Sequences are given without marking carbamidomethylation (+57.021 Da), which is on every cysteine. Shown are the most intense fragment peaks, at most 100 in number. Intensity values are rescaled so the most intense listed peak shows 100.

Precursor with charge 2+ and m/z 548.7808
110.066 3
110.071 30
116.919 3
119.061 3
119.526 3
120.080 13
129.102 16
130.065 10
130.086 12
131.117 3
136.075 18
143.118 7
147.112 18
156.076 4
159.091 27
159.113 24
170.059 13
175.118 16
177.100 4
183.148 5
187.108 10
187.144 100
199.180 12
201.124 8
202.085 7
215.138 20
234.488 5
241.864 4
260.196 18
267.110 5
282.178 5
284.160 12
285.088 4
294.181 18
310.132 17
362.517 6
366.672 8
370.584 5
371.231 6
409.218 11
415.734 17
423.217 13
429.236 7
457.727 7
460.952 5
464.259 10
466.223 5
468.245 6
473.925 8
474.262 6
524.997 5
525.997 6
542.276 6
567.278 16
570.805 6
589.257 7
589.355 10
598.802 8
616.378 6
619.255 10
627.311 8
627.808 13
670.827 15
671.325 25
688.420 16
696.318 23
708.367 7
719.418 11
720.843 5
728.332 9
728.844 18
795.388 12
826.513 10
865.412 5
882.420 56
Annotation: 147.112: y1 +K, 294.181: y2 +F, 466.223: y4 +GD, 567.278: y5 +T, 696.318: y6 +E, 795.388: y7 +V, 882.420: y8 +S, 215.138: b2 +TL, 129.102: y1-H2O, 130.086: y1-NH3, 284.160: b3-H2O, 187.144: a2, 429.236: LSVE internal, 120.080: immonium F
Possible identities:
- TLSVETGDFK (confidence 99%)
Modified residues: none | Elemental formula: C48H77N11O18 | Theoretical neutral mass: 1095.5448 Da | Mass error: +2.0 ppm | Explained intensity: 36% | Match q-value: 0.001 | Order not shown by the fragments: T1-L2, G7-D8

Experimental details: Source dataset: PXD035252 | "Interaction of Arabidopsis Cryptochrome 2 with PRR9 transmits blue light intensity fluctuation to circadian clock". Taxon: Arabidopsis thaliana. Sample details: genotype: PRR9:PRR9-GFP transgenic; material: seedlings; treatment: blue light 40 µmol m-2 s-1; time: 5 h blue light from ZT0 (ZT5); medium: MS medium with 3% sucrose; extract: GFP-Trap immunoprecipitation of PRR9-GFP, on-bead trypsin digest. Protein digestion was performed with trypsin. For these measurements the instrument was Orbitrap Fusion Lumos and fragmentation was done by HCD.